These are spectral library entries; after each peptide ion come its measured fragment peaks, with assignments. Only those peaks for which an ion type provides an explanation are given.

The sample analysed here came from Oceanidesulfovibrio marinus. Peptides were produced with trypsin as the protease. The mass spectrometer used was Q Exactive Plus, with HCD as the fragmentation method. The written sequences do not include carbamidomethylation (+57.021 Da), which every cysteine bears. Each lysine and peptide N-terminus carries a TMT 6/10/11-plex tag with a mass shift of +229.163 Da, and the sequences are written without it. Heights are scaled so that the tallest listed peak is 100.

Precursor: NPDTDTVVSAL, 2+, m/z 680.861
```text
132.102,26.1 <y1>
203.139,35.8 <y2>
230.170,76.3 <intact tag>
290.171,15.6 <y3>
344.213,26.2 <b1>
556.292,28.9 <b3>
772.366,45.7 <b5>
855.404,72.2 <b6-H2O>
873.415,100.0 <b6>
954.472,20.2 <b7-H2O>
972.482,71.0 <b7>
1071.553,20.2 <b8>
```
Chance of being right: 99%

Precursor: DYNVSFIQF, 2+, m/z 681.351
```text
101.071,9.2 <imm. Q>
120.081,100.0 <imm. F>
136.076,13.4 <imm. Y>
166.086,11.6 <y1>
230.170,23.0 <intact tag>
242.150,16.4 <internal-IQ>
276.134,43.9 <y2-H2O>
277.118,34.1 <y2-NH3>
294.144,12.2 <y2>
622.303,24.0 <b3>
693.377,6.4 <a4>
721.371,18.0 <b4>
790.393,33.8 <b5-H2O>
808.404,36.5 <b5>
927.476,9.3 <a6>
937.461,18.9 <b6-H2O>
955.472,35.5 <b6>
1068.554,7.6 <b7>
```
Chance of being right: 99%

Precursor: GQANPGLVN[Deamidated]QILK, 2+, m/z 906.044
```text
230.170,100.0 <intact tag>
376.275,89.3 <y1>
415.250,14.2 <b2>
486.287,19.8 <b3>
489.359,17.1 <y2>
600.330,64.1 <b4>
730.501,68.9 <y4>
845.529,37.4 <y5>
867.489,22.5 <b7>
966.555,25.8 <b8>
1081.582,37.6 <b9>
1211.754,25.2 <y9>
```
Chance of being right: 99%

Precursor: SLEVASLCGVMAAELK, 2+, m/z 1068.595
```text
230.170,100.0 <intact tag>
317.201,33.5 <b1>
376.275,94.8 <y1>
430.285,31.8 <b2>
489.359,66.5 <y2>
559.328,92.9 <b3>
618.401,30.6 <y3>
658.397,79.2 <b4>
689.438,35.1 <y4>
729.435,77.4 <b5>
760.477,32.3 <y5>
816.466,45.0 <b6>
891.516,42.3 <y6>
911.537,21.9 <b7-H2O>
929.551,26.5 <b7>
1047.606,32.6 <y8>
1059.593,28.4 <parent-H2O++>
1089.581,20.6 <b8>
1207.637,42.1 <y9>
1245.670,29.1 <b10>
1320.716,17.1 <y10>
1407.754,35.4 <y11>
1478.790,32.3 <y12>
```
Chance of being right: 99%

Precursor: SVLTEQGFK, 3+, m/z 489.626
```text
101.071,13.4 <imm. Q>
102.055,32.3 <imm. E>
120.081,48.0 <imm. F>
203.102,5.4 <internal-TE-CO>
213.087,5.7 <internal-TE-H2O>
230.170,42.2 <intact tag>
231.097,9.1 <internal-TE>
262.175,9.0 <y2++>
317.202,9.2 <b1>
376.275,100.0 <y1>
388.275,6.8 <a2>
416.270,49.4 <b2>
523.344,32.5 <y2>
529.354,57.1 <b3>
580.365,69.1 <y3>
612.391,32.3 <b4-H2O>
630.401,32.7 <b4>
691.396,15.2 <y4-NH3>
708.423,9.8 <y4>
731.449,5.8 <a5>
741.433,5.9 <b5-H2O>
759.444,18.0 <b5>
```
Chance of being right: 99%